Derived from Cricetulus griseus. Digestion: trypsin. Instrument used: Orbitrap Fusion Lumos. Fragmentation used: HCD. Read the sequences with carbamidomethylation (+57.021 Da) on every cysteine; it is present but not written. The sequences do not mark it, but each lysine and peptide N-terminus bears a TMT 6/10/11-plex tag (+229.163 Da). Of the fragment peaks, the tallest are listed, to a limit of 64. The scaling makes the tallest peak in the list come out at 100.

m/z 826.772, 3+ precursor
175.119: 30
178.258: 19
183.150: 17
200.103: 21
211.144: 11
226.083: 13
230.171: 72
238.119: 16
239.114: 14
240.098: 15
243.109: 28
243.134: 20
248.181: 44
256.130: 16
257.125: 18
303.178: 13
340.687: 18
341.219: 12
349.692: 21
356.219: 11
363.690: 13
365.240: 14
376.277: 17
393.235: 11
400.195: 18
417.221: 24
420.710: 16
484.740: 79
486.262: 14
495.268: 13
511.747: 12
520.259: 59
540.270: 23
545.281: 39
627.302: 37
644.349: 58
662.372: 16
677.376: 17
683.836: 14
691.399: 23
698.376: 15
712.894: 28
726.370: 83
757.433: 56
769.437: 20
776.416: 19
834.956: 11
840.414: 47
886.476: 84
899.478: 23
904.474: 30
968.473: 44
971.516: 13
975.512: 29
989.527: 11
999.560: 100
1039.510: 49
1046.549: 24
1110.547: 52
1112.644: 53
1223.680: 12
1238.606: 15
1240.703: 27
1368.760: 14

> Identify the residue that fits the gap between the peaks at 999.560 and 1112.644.
Here the gap is 113.084, a match for leucine or isoleucine (L/I) with its residue mass of 113.084.

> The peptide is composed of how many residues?
A total of 19 residues.

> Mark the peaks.
y1+ +R: 175.119
y2+ +Q: 303.178
y3+ +N: 417.221
y4+ +Q: 545.281
y5+ +V: 644.349
y6+ +I: 757.433
y7+ +E: 886.476
y8+ +L: 999.560
y9+ +L: 1112.644
y10+ +Q: 1240.703
y11+ +Q: 1368.760
b1+ +Y: 393.235
b2+ +M[Oxidation]: 540.270
b3+ +S: 627.302
b4+ +V: 726.370
b5+ +N: 840.414
b6+ +Q: 968.473
b7+ +A: 1039.510
b8+ +A: 1110.547
b9+ +Q: 1238.606
y3-NH3+: 400.195
y10-NH3+: 1223.680
b4-CH4SO+: 662.372
b5-CH4SO+: 776.416
b6-CH4SO+: 904.474
b7-CH4SO+: 975.512
b8-CH4SO+: 1046.549
a1+: 365.240
a4+: 698.376
QA internal: 200.103
NQ internal: 243.109
LE internal: 243.134
QQ internal: 257.125
IVQ internal: 341.219
LLE internal: 356.219
tag ion: 230.171

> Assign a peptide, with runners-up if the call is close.
YM[Oxidation]SVNQAAQQLLEIVQNQR
Confidence: 99%

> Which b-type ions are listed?
b1, b2, b3, b4, b5, b6, b7, b8 and b9.

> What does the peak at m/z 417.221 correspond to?
The m/z 417.221 peak is y3+, meaning the last 3 residues (NQR), charge 1+.